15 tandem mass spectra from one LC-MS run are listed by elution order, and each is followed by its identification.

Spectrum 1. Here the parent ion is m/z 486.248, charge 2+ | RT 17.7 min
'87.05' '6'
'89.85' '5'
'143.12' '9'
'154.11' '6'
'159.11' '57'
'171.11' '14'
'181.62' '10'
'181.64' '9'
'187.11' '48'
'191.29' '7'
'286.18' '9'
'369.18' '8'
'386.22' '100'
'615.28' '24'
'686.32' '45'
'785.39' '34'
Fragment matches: 386.22 y_4, 615.28 y_6, 686.32 y_7, 785.39 y_8, 187.11 b_2, 286.18 b_3, 369.18 y_4-NH3, 159.11 a_2, 143.12 internal-VA-CO, 171.11 internal-VA, 87.05 imm(N)
Leading candidate: SVVANDPGGR - probable, 90%
Chemical formula: C39H66N14O15 | Monoisotopic mass: 970.4832 Da | Explained intensity: 90%

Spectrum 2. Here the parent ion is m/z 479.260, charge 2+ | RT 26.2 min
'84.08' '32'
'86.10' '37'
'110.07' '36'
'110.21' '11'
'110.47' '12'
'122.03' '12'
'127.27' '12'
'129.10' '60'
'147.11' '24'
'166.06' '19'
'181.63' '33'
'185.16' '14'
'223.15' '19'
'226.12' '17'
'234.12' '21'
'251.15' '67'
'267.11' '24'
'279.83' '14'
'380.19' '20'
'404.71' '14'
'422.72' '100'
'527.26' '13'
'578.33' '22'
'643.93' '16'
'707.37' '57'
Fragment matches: 147.11 y_1, 578.33 y_5, 707.37 y_6, 422.72 y_7 2+, 251.15 b_2, 380.19 b_3, 527.26 b_4, 129.10 y_1-H2O, 223.15 a_2, 267.11 internal-HE, 84.08 imm(K-NH3), 86.10 imm(L/I), 110.07 imm(H)
Leading candidate: LHEFLGNK - confident, 99%
Chemical formula: C44H68N12O12 | Monoisotopic mass: 956.5080 Da | Explained intensity: 72%

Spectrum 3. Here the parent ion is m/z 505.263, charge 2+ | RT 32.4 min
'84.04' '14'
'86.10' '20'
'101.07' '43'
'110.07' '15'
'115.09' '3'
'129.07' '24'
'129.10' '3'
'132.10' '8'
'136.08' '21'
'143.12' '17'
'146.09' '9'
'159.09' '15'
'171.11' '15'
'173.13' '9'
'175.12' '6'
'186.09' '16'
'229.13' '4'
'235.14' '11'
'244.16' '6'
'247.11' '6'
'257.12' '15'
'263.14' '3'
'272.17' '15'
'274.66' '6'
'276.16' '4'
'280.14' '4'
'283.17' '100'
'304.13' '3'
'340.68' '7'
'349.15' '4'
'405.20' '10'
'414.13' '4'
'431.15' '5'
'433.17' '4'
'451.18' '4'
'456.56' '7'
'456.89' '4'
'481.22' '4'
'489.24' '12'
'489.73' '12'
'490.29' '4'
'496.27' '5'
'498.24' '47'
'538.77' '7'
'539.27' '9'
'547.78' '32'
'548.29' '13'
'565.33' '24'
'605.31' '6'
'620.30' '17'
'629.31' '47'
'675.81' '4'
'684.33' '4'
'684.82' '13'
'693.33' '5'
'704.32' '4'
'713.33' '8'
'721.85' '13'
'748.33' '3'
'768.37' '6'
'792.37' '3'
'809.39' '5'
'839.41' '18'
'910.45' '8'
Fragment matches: 276.16 y_2, 490.29 y_4, 605.31 y_5, 768.37 y_6, 839.41 y_7, 910.45 y_8, 171.11 b_2, 129.10 y_1-H2O, 143.12 a_2, 84.04 imm(E-H2O), 86.10 imm(L/I), 136.08 imm(Y)
Leading candidate: VAAYDTIEK - confident, 99%
Chemical formula: C45H72N10O16 | Monoisotopic mass: 1008.5128 Da | Explained intensity: 17%

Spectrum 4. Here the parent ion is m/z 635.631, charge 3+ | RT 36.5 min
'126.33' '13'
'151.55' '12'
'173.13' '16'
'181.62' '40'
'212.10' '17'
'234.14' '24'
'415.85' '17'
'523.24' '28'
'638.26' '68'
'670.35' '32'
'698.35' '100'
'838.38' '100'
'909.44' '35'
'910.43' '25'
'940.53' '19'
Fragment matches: 234.14 y_2, 523.24 y_5, 638.26 y_6, 838.38 y_8, 698.35 b_6, 909.44 b_8, 670.35 a_6, 212.10 internal-PN
Leading candidate: SEDRPLPNSASLDSSDSK - probable, 90%
Chemical formula: C76H125N23O34 | Monoisotopic mass: 1903.8759 Da | Explained intensity: 74%

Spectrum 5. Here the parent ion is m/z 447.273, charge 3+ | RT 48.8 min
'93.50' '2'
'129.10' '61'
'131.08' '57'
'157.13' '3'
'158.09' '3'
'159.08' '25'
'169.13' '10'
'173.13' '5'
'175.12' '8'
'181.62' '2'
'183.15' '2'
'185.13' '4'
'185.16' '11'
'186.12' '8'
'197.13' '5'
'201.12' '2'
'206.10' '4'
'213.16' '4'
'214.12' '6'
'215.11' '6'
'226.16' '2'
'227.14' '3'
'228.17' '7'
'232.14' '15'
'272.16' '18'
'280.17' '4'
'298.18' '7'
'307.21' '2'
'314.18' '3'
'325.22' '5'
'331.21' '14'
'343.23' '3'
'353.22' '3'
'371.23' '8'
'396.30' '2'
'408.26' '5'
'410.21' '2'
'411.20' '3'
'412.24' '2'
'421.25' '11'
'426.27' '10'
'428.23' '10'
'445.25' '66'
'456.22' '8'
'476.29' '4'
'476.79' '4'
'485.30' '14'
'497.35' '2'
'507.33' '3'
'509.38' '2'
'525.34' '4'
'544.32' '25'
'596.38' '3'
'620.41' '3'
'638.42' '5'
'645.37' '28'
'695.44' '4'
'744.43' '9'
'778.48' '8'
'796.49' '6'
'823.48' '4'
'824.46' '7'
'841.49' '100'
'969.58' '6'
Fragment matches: 175.12 y_1, 232.14 y_2, 331.21 y_3, 445.25 y_4, 544.32 y_5, 645.37 y_6, 744.43 y_7, 841.49 y_8, 421.25 y_8 2+, 969.58 y_9, 485.30 y_9 2+, 159.08 b_2, 272.16 b_3, 371.23 b_4, 596.38 b_6, 695.44 b_7, 796.49 b_8, 158.09 y_1-NH3, 215.11 y_2-NH3, 314.18 y_3-NH3, 428.23 y_4-NH3, 823.48 y_8-H2O, 824.46 y_8-NH3, 412.24 y_8-H2O 2+, 476.29 y_9-H2O 2+, 476.79 y_9-NH3 2+, 353.22 b_4-H2O, 778.48 b_8-H2O, 131.08 a_2, 343.23 a_4, 157.13 internal-AL-CO, 169.13 internal-PV-CO, 173.13 internal-VT-CO, 185.13 internal-AL, 185.16 internal-LV-CO, 186.12 internal-VN-CO, 197.13 internal-PV, 201.12 internal-VT, 213.16 internal-LV, 214.12 internal-VN, 226.16 internal-KP, 228.17 internal-VK, 280.17 internal-PVT-H2O, 298.18 internal-PVT, 325.22 internal-VKP, 426.27 internal-KPVT
Leading candidate: SALVKPVTVNVGR - confident, 99%
Chemical formula: C59H106N18O17 | Monoisotopic mass: 1338.7983 Da | Explained intensity: 83%

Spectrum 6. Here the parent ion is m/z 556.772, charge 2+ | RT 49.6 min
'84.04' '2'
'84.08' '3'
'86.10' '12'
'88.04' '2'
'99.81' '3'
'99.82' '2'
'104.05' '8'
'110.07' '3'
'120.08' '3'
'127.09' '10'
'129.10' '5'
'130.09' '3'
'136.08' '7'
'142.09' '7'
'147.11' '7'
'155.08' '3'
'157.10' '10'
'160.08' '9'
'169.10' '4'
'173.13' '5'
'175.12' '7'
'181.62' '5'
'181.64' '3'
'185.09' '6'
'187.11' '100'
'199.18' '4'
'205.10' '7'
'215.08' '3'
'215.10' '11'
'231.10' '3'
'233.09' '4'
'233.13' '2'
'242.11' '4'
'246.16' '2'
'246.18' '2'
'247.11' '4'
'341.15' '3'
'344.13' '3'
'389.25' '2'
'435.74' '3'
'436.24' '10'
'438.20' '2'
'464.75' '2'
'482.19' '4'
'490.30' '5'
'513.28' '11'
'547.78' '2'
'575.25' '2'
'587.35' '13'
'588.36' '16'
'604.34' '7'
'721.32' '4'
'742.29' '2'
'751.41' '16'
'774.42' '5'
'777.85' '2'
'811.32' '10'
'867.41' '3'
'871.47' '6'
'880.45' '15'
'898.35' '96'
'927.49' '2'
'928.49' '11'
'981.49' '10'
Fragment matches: 175.12 y_1, 389.25 y_3, 490.30 y_4, 604.34 y_5, 751.41 y_6, 880.45 y_7, 981.49 y_8, 233.09 b_2, 215.08 b_2-H2O, 344.13 b_3-H2O, 205.10 a_2, 84.04 imm(E-H2O), 86.10 imm(L/I), 104.05 imm(M), 120.08 imm(F)
Leading candidate: MTEFNTTLR - confident, 99%
Chemical formula: C47H77N13O16S | Monoisotopic mass: 1111.5332 Da | Explained intensity: 19%

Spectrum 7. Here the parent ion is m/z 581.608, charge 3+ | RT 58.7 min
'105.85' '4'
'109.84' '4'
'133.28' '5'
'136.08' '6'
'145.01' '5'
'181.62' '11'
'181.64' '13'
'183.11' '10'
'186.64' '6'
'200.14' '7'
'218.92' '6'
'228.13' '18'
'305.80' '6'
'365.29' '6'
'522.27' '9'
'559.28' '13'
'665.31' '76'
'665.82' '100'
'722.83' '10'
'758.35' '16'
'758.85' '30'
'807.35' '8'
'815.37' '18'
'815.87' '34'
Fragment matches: 522.27 y_4, 559.28 y_8 2+, 665.31 y_10 2+, 722.83 y_11 2+, 758.35 y_12 2+, 815.37 y_13 2+, 228.13 b_2, 200.14 a_2, 136.08 imm(Y), 665.82 y_10 2+ M+1, 815.87 y_13 2+ M+1
Leading candidate: LNADPDREFYSYPR - probable, 90%
Chemical formula: C78H111N21O25 | Monoisotopic mass: 1741.8060 Da | Explained intensity: 73%

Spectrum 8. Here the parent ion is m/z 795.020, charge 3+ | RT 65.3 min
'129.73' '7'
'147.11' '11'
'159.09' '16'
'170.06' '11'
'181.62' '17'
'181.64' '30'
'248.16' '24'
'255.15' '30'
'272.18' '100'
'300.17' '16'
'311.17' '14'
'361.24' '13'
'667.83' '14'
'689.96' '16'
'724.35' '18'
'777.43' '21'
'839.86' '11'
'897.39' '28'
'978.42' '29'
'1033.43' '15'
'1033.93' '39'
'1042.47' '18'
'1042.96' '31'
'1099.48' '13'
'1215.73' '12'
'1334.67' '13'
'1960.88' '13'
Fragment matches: 147.11 y_1, 248.16 y_2, 361.24 y_3, 724.35 y_12 2+, 978.42 y_16 2+, 1042.47 y_17 2+, 300.17 b_2, 1033.43 y_17-H2O 2+, 1033.93 y_17-NH3 2+, 272.18 a_2, 159.09 imm(W)
Leading candidate: WIQYDDDNPSMQREEDITK - probable, 90%
Chemical formula: C101H151N27O38S | Monoisotopic mass: 2382.0434 Da | Explained intensity: 52%

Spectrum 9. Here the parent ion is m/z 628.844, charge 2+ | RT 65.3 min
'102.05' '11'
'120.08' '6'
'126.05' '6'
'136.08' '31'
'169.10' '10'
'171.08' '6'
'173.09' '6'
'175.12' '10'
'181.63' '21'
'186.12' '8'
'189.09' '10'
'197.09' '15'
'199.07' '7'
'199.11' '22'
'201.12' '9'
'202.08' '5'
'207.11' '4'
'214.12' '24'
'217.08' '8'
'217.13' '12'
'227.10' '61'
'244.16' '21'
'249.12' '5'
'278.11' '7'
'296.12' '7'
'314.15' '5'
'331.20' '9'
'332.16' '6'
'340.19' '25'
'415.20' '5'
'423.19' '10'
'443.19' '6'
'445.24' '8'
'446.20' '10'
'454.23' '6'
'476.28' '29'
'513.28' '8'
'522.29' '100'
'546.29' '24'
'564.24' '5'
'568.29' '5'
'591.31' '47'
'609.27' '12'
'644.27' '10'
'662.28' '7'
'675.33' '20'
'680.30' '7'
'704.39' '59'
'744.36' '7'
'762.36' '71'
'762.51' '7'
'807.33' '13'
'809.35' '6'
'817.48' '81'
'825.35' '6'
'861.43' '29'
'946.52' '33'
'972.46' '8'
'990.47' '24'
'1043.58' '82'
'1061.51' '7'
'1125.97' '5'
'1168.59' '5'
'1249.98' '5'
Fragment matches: 175.12 y_1, 476.28 y_4, 591.31 y_5, 704.39 y_6, 817.48 y_7, 946.52 y_8, 1043.58 y_9, 522.29 y_9 2+, 214.12 b_2, 513.28 y_9-H2O 2+, 197.09 b_2-NH3, 423.19 b_4-NH3, 186.12 a_2, 171.08 internal-ST-H2O, 189.09 internal-ST, 199.11 internal-PE-CO, 227.10 internal-PE, 340.19 internal-PEL, 454.23 internal-NPEL, 568.29 internal-PELID, 102.05 imm(E)
Leading candidate: VNPELIDSTIR - confident, 99%
Chemical formula: C54H93N15O19 | Monoisotopic mass: 1255.6772 Da | Explained intensity: 57%
Looks chimeric with: ESPFSNYAEVSETNSPK [z=3] - 217.08 b_2, 244.16 y_2, 331.20 y_3, 445.24 y_4, 546.29 y_5, 662.28 b_6, 675.33 y_6, 762.36 y_7, 861.43 y_8, 990.47 y_9, 1061.51 y_10

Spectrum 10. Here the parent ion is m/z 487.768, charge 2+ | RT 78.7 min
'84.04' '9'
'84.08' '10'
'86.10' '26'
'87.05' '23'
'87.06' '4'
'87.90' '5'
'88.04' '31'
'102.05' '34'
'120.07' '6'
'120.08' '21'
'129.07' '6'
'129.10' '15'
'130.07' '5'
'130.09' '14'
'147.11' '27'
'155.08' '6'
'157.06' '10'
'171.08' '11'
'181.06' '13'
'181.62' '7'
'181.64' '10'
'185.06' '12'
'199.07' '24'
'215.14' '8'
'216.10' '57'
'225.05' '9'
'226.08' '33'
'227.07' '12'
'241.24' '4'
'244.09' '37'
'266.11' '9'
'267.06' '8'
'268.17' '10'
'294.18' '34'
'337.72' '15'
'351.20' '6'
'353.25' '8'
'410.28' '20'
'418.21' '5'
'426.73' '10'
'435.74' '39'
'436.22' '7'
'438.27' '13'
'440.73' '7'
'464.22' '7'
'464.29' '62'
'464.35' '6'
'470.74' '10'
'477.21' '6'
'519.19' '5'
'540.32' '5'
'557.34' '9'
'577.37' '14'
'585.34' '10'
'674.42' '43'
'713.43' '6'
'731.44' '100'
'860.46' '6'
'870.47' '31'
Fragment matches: 147.11 y_1, 294.18 y_2, 464.29 y_4, 577.37 y_5, 674.42 y_6, 337.72 y_6 2+, 731.44 y_7, 244.09 b_2, 129.10 y_1-H2O, 130.09 y_1-NH3, 226.08 b_2-H2O, 227.07 b_2-NH3, 87.05 a_1, 216.10 a_2, 155.08 internal-GP, 268.17 internal-GPL, 84.04 imm(E-H2O), 84.08 imm(K-NH3), 86.10 imm(L/I), 102.05 imm(E), 120.08 imm(F)
Leading candidate: NEGPLGLFK - confident, 99%
Chemical formula: C45H71N11O13 | Monoisotopic mass: 973.5233 Da | Explained intensity: 60%

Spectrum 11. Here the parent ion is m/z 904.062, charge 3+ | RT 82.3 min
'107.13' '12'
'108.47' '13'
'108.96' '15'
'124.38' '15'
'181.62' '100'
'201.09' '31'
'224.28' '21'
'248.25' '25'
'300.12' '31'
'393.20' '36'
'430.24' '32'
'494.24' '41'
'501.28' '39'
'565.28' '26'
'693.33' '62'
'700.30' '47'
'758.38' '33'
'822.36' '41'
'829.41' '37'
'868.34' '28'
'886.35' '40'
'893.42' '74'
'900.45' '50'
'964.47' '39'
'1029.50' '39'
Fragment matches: 393.20 y_3, 494.24 y_4, 565.28 y_5, 693.33 y_6, 822.36 y_7, 893.42 y_8, 964.47 y_9, 886.35 b_9, 501.28 y_5-CH4SO, 758.38 y_7-CH4SO, 829.41 y_8-CH4SO, 900.45 y_9-CH4SO, 1029.50 y_10-CH4SO, 868.34 b_9-H2O, 201.09 internal-AE
Leading candidate: QGGDGNEEVSETITAEEAAEQATAM(+15.99)R - probable, 90%
Chemical formula: C106H172N32O49S | Monoisotopic mass: 2709.1672 Da | Explained intensity: 66%

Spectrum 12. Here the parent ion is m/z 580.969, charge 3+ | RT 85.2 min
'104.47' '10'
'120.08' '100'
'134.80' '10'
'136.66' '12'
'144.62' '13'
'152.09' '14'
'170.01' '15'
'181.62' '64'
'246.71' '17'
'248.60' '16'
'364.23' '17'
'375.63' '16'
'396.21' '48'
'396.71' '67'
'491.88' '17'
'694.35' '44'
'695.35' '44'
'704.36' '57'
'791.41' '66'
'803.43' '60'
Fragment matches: 694.35 y_7, 791.41 y_8, 396.21 y_8 2+, 704.36 b_6, 803.43 b_7, 120.08 imm(F)
Leading candidate: KEGEFLVFPGGGTQFK - probable, 90%
Chemical formula: C82H121N19O23 | Monoisotopic mass: 1739.8883 Da | Explained intensity: 53%

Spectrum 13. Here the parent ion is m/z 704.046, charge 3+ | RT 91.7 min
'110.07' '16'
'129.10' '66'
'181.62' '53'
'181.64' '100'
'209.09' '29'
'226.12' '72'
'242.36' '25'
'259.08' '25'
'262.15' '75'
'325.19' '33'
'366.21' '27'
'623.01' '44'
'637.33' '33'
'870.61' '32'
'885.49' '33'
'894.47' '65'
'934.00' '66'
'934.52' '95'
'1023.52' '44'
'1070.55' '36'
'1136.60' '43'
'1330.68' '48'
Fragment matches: 262.15 y_2, 637.33 y_5, 894.47 y_8, 1023.52 y_9, 1136.60 y_10, 1330.68 y_12, 885.49 y_17 2+, 623.01 y_18 3+, 226.12 b_2-H2O, 325.19 internal-PAGV, 110.07 imm(H)
Leading candidate: DKPAGVLVGHLEGVTFIDSR - probable, 90%
Chemical formula: C94H152N26O29 | Monoisotopic mass: 2109.1219 Da | Explained intensity: 48%

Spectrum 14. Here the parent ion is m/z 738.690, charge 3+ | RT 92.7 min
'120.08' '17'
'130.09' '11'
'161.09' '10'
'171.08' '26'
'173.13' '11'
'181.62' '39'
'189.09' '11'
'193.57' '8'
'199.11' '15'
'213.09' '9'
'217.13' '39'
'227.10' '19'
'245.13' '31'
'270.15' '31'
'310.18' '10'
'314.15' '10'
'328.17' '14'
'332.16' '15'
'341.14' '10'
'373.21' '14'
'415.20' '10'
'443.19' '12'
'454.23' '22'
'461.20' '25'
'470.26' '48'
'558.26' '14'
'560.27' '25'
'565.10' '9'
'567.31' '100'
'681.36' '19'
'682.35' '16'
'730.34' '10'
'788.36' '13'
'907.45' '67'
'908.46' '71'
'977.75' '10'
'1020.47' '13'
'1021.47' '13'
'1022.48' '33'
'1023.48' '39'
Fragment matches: 373.21 y_3, 470.26 y_4, 567.31 y_5, 681.36 y_6, 907.45 y_8, 454.23 y_8 2+, 1022.48 y_9, 189.09 b_2, 130.09 y_1-NH3, 171.08 b_2-H2O, 270.15 b_3-H2O, 730.34 b_7-H2O, 161.09 a_2, 199.11 internal-EP-CO, 213.09 internal-DP, 217.13 internal-PF-CO, 227.10 internal-EP, 245.13 internal-PF, 314.15 internal-PFS-H2O, 332.16 internal-PFS, 341.14 internal-PEN, 461.20 internal-PFSE, 558.26 internal-PFSEP, 560.27 internal-PFTVD, 120.08 imm(F), 908.46 y_8 M+1, 1023.48 y_9 M+1
Leading candidate: STVPFSEPFTVDPENPPPEK - probable, 90%
Chemical formula: C101H148N22O34 | Monoisotopic mass: 2213.0528 Da | Explained intensity: 81%

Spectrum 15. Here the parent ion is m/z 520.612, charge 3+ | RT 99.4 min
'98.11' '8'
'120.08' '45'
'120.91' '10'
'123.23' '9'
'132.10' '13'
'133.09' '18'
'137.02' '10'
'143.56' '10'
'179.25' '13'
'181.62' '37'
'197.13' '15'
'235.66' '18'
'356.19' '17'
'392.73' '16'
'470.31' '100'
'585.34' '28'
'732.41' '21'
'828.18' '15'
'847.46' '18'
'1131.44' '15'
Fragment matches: 470.31 y_4, 235.66 y_4 2+, 585.34 y_5, 732.41 y_6, 356.19 b_3, 197.13 internal-PV, 120.08 imm(F)
Leading candidate: VQQMVELFDPVVR - probable, 90%
Chemical formula: C70H114N18O20S | Monoisotopic mass: 1558.8177 Da | Explained intensity: 56%

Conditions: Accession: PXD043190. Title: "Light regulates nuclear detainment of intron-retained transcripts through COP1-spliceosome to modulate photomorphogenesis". This one is from Arabidopsis thaliana. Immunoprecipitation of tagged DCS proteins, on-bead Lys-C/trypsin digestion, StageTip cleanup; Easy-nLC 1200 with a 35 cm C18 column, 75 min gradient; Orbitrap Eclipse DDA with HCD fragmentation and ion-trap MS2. The sample: genotype: DCS2 overexpression (YFP tag); treatment: immunoprecipitation bait DCS2 (YFP tag). Digestion of the proteins employed trypsin. Fragmentation by HCD.